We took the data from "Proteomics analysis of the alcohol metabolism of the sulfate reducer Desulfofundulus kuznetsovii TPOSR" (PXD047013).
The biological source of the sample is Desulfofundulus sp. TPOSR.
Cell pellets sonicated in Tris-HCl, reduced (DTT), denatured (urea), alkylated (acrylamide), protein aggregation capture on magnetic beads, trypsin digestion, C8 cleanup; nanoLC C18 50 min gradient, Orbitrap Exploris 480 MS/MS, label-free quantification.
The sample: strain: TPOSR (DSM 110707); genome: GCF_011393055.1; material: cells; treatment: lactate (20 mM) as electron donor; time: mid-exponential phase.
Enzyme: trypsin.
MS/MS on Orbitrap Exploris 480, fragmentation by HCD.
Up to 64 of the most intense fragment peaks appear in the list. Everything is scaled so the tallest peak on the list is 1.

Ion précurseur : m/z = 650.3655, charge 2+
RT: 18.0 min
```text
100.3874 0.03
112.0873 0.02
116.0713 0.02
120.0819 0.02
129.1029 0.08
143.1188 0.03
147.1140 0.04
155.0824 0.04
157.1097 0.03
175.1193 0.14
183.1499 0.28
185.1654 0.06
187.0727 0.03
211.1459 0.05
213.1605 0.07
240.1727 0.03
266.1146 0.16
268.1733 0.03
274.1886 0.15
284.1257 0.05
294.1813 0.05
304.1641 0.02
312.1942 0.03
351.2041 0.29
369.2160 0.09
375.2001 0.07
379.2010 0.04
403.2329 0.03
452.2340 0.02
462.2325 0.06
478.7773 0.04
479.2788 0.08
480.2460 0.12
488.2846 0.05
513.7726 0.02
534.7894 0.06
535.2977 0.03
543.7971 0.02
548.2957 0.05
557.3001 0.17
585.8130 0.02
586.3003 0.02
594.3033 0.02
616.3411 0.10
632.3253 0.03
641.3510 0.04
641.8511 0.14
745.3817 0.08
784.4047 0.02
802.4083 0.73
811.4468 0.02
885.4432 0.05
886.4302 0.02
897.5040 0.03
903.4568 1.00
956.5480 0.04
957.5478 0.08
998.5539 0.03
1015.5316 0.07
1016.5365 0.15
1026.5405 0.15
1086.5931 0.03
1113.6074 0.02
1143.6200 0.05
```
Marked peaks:
- y1 +R, 175.1193
- y2 +V, 274.1886
- y3 +E, 403.2329
- y8, 1015.5316
- y9 +K, 1143.6200
- b7, 897.5040
- b8 +E, 1026.5405
- b8^2, 513.7726
- y1-18, 157.1097
- b2-17, 268.1733
- prec-18^2, 641.3510
- prec-17^2, 641.8511
- imm(R-17), 112.0873
Candidates, best first:
* RKPWSLEEVR - 0.90
Modified residues: none; Theoretical neutral mass: 1298.7095 Da; Share of listed intensity explained: 16%; Bond coverage: 5 of 9; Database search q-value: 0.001; From protein: SEC-C motif-containing protein (SAMN02745219_03519, A0A1M6MT38)
Apparently also in the isolation window: EGPITGEQIAER [z=2] - b2 187.0727, b3 284.1257, y2 304.1641, y3 375.2001, y4 488.2846, y5 616.3411, y6 745.3817, y7 802.4083, y8 903.4568, y9 1016.5365